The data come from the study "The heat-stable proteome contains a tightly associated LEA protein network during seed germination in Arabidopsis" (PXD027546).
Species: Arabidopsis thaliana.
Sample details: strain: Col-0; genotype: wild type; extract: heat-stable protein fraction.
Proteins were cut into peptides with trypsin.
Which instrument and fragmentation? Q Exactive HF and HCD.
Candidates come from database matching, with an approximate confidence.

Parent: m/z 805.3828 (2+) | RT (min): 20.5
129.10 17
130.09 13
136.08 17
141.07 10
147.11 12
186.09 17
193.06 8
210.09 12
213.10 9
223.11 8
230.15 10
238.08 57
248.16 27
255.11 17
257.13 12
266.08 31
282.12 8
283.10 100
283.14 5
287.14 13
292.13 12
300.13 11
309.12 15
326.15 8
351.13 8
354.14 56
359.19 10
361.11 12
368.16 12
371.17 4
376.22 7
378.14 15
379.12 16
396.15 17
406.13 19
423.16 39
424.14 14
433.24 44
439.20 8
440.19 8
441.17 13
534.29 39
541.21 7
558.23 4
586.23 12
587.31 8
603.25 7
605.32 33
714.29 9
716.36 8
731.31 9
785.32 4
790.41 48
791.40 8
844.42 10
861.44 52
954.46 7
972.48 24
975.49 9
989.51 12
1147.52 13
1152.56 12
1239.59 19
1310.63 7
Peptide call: [Carbamidomethyl]-QNASYQAGQATGQTK 80%
Neutral mass: 1608.751 Da
Fragment assignments: 283.10 is b2-NH3 | 354.14 is b3-NH3 | 861.44 is y9 | 790.41 is y8 | 433.24 is y4 | 534.29 is y5 | 605.32 is y6 | 248.16 is y2 | 972.48 is y10-NH3 | 1239.59 is y12 | 136.08 is imm(Y) | 129.10 is y1-H2O | 186.09 is b1 | 287.14 is internal-TGQ | 130.09 is y1-NH3 | 441.17 is b4-NH3 | 989.51 is y10 | 292.13 is internal-YQ | 1152.56 is y11 | 257.13 is internal-QAG | 147.11 is y1 | 300.13 is b2 | 359.19 is y3-NH3 | 844.42 is y9-NH3 | 230.15 is y2-H2O | 731.31 is b6-H2O | 587.31 is y6-H2O | 282.12 is b2-H2O | 716.36 is y7-NH3 | 440.19 is b4-H2O | 1310.63 is y13 | 376.22 is y3 | 603.25 is b5-H2O | 371.17 is b3